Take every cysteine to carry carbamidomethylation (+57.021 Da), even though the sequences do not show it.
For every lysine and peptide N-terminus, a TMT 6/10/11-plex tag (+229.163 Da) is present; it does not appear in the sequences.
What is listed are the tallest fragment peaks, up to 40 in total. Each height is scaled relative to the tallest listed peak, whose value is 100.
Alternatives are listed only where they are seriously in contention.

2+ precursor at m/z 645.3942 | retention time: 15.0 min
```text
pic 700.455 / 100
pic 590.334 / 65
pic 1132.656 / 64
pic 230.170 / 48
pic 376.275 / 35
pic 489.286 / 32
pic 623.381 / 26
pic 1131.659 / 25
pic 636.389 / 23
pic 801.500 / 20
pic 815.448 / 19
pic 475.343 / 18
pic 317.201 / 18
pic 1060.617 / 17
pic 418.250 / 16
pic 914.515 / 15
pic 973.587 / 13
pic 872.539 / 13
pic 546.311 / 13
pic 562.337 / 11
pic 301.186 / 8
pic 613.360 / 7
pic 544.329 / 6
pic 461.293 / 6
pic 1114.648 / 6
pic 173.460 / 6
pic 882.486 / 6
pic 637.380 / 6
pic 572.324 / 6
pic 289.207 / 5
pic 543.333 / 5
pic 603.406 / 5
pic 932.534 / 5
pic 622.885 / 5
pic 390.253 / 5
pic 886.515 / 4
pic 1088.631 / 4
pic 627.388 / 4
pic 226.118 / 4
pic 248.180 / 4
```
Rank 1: STATPQVK
Match probability: 99%
Modified residues: only the fixed ones
Formula: C51[13C]8H102N12[15N]2O17
Theoretical neutral mass: 1288.7756 Da
Mass error: -1.4 ppm
Bond coverage: 7 of 7
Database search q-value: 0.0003
What each peak is: {"700.455": "y4", "590.334": "b4", "230.170": "tag ion", "376.275": "y1", "489.286": "b3", "636.389": "p-18(2+)", "801.500": "y5", "815.448": "b6", "475.343": "y2", "317.201": "b1", "418.250": "b2", "914.515": "b7", "973.587": "y7", "872.539": "y6", "562.337": "a4", "461.293": "a3", "572.324": "b4-18", "289.207": "a1", "603.406": "y3", "390.253": "a2", "886.515": "a7", "226.118": "int(PQ)"}

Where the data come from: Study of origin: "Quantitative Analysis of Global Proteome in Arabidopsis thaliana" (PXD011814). In terms of species, the sample is from Arabidopsis thaliana. The sample: material: seedling. Cleaved with trypsin. The instrument was Q Exactive, and the fragmentation method was HCD.